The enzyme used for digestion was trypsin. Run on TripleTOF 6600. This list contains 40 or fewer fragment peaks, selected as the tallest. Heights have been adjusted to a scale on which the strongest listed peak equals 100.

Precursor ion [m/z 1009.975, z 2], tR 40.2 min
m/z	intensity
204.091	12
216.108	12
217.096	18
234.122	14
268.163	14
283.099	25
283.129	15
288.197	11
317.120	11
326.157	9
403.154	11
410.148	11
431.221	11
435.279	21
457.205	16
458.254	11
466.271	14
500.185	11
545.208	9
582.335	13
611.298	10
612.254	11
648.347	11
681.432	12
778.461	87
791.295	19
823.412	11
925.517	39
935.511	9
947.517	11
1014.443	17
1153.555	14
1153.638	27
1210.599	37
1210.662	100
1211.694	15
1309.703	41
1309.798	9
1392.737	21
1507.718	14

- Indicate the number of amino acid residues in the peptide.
  It has 17 residues.

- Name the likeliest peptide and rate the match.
  EGNFDM[Oxidation]VGNNFPVFFIR, 0.99

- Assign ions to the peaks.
  283.099 (b3-H2O); 288.197 (y2); 435.279 (y3); 545.208 (b5-H2O); 582.335 (y4); 681.432 (y5); 778.461 (y6); 791.295 (b7-H2O); 925.517 (y7); 1153.638 (y9); 1210.662 (y10); 1309.703 (y11); 1392.737 (y12-CH4SO)

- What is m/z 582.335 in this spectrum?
  m/z 582.335, ion y4, the last 4 residues (FFIR), charge 1+.

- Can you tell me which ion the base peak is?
  The ion at m/z 1210.662 is y10, corresponding to the last 10 residues (GNNFPVFFIR), charge 1+.

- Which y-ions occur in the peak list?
  y2, y3, y4, y5, y6, y7, y9, y10 and y11.

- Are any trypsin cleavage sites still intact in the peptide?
  No missed cleavages.